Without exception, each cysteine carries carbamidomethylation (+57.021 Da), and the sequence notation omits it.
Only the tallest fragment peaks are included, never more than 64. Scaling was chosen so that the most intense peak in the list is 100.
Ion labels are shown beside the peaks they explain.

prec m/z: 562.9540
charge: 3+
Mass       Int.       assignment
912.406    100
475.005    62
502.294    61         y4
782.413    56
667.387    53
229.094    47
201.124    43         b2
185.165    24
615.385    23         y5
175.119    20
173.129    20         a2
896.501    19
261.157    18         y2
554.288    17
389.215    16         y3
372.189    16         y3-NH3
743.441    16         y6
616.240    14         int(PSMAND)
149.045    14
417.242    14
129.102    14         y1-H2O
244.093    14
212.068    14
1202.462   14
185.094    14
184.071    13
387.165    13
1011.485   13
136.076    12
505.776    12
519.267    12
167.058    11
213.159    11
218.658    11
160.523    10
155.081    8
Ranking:
1. ISPSMANDQQLLQNK: good, 90%
PTMs: none; Mass error: -0.3 ppm; Matched intensity: 29%; Organism: Trichoplusia ni; Measured neutral mass: 1685.840 Da

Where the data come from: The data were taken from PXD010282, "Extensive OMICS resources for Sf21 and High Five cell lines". The study covers Spodoptera frugiperda and Trichoplusia ni. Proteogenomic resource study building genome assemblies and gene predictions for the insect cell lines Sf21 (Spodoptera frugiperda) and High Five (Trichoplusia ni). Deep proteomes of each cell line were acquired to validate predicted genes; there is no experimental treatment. Recorded for this sample: strain: High Five; material: cells; extract: tryptic peptides, high pH reversed-phase prefractionated; method: MaxQuant Andromeda peak list, HCD FTMS. Protease: trypsin. Multiply charged fragments may be listed at their singly charged m/z, since the data were charge-deconvoluted.